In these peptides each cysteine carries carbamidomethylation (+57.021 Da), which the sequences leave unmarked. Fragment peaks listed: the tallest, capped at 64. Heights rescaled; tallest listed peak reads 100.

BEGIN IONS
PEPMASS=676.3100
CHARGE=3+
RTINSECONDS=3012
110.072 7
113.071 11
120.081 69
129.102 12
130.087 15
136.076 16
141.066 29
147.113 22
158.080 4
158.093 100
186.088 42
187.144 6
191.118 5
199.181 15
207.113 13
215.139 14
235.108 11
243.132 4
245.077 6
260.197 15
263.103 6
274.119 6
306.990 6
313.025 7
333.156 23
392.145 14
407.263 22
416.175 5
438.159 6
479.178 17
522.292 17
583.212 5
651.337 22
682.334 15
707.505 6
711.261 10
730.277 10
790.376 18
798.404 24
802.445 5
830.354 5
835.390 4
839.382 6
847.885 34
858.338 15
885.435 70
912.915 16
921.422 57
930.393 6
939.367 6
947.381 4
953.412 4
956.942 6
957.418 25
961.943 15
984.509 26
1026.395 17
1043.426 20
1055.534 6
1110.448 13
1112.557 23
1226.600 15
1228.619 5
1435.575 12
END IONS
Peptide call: NAFDTDHNGAVSFEDFIK - very strong
Elemental formula: C90H127N23O31 | Precursor mass error: +0.7 ppm | Bond coverage: 16 of 17 | Taxon: Homo sapiens | Neutral mass: 2025.908 Da
Matched peaks:
m/z 110.072: immonium H
m/z 120.081: immonium F
m/z 129.102: y1-18
m/z 130.087: y1-17
m/z 147.113: y1
m/z 158.093: a2
m/z 186.088: b2
m/z 207.113: int SF-28
m/z 235.108: int SF
m/z 245.077: int ED
m/z 260.197: y2
m/z 263.103: int FD
m/z 333.156: b3
m/z 392.145: int FED
m/z 407.263: y3
m/z 479.178: int FDTD
m/z 522.292: y4
m/z 651.337: y5
m/z 682.334: y12^2+
m/z 790.376: y14^2+
m/z 798.404: y6
m/z 839.382: y15-17^2+
m/z 847.885: y15^2+
m/z 885.435: y7
m/z 912.915: y16-17^2+
m/z 921.422: y16^2+
m/z 956.942: y17^2+
m/z 984.509: y8
m/z 1026.395: b10-17
m/z 1043.426: b10
m/z 1055.534: y9
m/z 1112.557: y10
m/z 1226.600: y11

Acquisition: Taxon: Homo sapiens. Fragmentation: HCD.